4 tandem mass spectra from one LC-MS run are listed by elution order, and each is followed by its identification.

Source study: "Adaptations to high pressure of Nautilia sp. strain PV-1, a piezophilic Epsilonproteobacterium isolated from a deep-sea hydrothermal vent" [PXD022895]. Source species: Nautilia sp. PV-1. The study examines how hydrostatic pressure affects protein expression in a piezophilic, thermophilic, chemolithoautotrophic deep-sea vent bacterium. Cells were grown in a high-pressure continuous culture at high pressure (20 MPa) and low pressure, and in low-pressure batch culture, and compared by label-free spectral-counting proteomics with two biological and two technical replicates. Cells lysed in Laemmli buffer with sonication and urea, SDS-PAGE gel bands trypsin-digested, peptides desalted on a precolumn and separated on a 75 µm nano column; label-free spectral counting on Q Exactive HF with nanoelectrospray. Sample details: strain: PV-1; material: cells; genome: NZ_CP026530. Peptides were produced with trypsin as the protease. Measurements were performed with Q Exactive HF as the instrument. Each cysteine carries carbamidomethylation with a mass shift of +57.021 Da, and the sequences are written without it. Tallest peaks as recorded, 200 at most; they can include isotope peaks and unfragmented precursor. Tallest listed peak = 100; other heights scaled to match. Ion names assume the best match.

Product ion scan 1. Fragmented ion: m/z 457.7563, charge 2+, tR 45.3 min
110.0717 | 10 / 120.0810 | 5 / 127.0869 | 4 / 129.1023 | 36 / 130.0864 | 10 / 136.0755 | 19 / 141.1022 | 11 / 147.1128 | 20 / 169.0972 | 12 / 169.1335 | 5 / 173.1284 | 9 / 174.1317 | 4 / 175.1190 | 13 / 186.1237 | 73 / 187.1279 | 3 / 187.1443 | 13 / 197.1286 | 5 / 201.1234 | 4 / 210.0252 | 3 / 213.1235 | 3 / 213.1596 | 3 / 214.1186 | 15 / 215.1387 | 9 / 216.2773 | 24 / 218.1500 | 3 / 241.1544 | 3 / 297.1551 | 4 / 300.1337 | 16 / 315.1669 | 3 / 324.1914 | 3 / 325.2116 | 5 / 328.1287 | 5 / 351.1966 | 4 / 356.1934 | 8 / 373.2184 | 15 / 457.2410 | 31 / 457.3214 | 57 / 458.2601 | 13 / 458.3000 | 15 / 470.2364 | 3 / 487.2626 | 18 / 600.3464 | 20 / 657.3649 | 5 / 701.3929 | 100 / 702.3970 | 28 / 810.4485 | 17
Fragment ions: internal VT-CO = 173.1284, y1 = 175.1190, a2 = 186.1237, a2 M+1 = 187.1279, internal TL-CO = 187.1443, internal TL-H2O = 197.1286, internal VT = 201.1234, b2 = 214.1186, internal TL = 215.1387, b3-H2O = 297.1551, b3 = 315.1669, y6++ = 351.1966, y3-NH3 = 356.1934, y3 = 373.2184, y4-NH3 = 470.2364, y4 = 487.2626, y5 = 600.3464, y6 = 701.3929, y6 M+1 = 702.3970
Peptide call: NVTLNPTR (99%)

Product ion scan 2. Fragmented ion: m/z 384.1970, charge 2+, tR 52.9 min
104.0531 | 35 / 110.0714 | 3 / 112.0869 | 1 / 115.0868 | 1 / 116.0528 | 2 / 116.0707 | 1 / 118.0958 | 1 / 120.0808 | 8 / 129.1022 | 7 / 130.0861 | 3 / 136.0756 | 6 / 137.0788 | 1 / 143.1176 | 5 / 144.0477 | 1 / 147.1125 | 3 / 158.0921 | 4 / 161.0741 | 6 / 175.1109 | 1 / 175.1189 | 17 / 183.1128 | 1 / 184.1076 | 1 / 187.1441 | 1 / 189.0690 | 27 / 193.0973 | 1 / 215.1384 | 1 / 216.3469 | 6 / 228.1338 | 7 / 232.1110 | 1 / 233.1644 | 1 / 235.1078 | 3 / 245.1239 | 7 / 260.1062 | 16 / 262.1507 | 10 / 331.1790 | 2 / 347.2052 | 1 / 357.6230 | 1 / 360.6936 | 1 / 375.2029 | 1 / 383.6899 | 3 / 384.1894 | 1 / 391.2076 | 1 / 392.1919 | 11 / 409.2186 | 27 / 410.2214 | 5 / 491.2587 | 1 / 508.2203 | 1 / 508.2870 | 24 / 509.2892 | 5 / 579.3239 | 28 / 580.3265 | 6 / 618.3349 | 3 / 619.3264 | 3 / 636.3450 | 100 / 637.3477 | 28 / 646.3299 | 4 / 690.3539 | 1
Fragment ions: immonium M = 104.0531, immonium R-NH3 = 112.0869, immonium F = 120.0808, y1-NH3 = 158.0921, a2 = 161.0741, y1 = 175.1189, b2 = 189.0690, internal GAV = 228.1338, a3 = 232.1110, internal FS = 235.1078, y2-NH3 = 245.1239, b3 = 260.1062, y2 = 262.1507, internal GAVF = 375.2029, y3-H2O = 391.2076, y3-NH3 = 392.1919, y3 = 409.2186, y3 M+1 = 410.2214, y4-NH3 = 491.2587, y4 = 508.2870, y4 M+1 = 509.2892, y5 = 579.3239, y5 M+1 = 580.3265, y6-H2O = 618.3349, y6 = 636.3450, y6 M+1 = 637.3477
Peptide call: MGAVFSR (99%)

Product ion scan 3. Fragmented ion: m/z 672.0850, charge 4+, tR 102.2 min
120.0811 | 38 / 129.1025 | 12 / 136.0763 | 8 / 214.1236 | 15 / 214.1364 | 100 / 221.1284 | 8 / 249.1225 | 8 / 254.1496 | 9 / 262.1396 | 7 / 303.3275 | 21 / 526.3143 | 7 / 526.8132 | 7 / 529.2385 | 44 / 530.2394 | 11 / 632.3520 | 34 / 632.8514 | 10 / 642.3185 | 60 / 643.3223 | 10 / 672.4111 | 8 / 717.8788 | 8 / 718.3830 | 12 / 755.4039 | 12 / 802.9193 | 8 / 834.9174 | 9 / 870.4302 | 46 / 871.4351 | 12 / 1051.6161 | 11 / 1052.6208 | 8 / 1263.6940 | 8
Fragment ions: immonium F = 120.0811, y1-H2O = 129.1025, y2 = 262.1396, y10++ = 526.3143, y10++ M+1 = 526.8132, b5 = 529.2385, b5 M+1 = 530.2394, y12++ = 632.3520, y12++ M+1 = 632.8514, b6 = 642.3185, b6 M+1 = 643.3223, y14++ = 717.8788, y14++ M+1 = 718.3830, b7 = 755.4039, y16-CH4SO++ = 802.9193, y16++ = 834.9174, b8 = 870.4302, b8 M+1 = 871.4351, y10 = 1051.6161, y10 M+1 = 1052.6208, y12 = 1263.6940
Peptide call: RAGEDIIDFSM(ox)GNPDGPTPKPIVDK (90%)

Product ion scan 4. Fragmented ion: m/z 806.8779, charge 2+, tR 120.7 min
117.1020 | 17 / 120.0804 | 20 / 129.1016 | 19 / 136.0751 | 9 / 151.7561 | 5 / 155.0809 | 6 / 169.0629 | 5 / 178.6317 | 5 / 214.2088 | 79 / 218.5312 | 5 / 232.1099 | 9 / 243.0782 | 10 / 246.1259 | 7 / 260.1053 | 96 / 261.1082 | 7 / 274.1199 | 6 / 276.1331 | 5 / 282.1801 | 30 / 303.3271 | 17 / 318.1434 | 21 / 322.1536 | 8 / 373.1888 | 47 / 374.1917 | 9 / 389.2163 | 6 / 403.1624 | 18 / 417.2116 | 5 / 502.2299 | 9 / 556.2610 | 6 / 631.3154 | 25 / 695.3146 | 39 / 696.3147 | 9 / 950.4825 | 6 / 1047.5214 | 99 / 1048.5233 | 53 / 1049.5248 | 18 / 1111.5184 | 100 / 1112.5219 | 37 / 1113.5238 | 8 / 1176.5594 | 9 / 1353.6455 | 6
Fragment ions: immonium F = 120.0804, immonium Y = 136.0751, internal PG = 155.0809, a2 = 232.1099, internal CL-CO = 246.1259, b2 = 260.1053, b2 M+1 = 261.1082, internal CL = 274.1199, internal PGY = 318.1434, y2 = 322.1536, b3 = 373.1888, b3 M+1 = 374.1917, internal CLE = 403.1624, internal PGYV = 417.2116, b4 = 502.2299, y9++ = 556.2610, y5-CH4SO = 631.3154, y5 = 695.3146, y5 M+1 = 696.3147, y9-CH4SO = 1047.5214, y9-CH4SO M+1 = 1048.5233, y9-CH4SO M+2 = 1049.5248, y9 = 1111.5184, y9 M+1 = 1112.5219, y9 M+2 = 1113.5238, y10-CH4SO = 1176.5594, y11 = 1353.6455
Peptide call: VCLEPGYVPFEM(ox)R (90%)